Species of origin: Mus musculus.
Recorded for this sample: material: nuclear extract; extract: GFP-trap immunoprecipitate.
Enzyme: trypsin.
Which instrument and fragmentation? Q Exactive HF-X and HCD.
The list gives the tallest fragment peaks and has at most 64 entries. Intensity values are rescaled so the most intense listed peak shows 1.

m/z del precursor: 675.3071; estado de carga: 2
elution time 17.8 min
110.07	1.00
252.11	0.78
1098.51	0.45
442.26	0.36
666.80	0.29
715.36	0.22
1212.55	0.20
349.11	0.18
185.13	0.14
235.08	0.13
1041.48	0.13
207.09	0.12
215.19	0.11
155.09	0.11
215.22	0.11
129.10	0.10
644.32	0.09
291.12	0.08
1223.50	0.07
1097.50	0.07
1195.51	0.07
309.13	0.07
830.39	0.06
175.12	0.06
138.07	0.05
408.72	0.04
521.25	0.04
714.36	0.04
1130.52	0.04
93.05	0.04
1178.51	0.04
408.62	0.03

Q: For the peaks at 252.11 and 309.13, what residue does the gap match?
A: gap=57.02; residue=glycine (G); residue mass=57.02

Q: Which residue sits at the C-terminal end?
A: It is arginine (R).

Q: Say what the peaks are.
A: 110.07: imm(H) | 185.13: y1 | 235.08: b2-NH3 | 252.11: b2 | 291.12: b3-H2O | 309.13: b3 | 442.26: y4 | 521.25: y10^2 | 644.32: y6 | 666.80: parent-NH3^2 | 715.36: y7 | 830.39: y8 | 1041.48: y10 | 1098.51: y11 | 1212.55: y12

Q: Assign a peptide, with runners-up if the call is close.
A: HNGPNDASDGTVR(+10.01)
ID confidence: 99%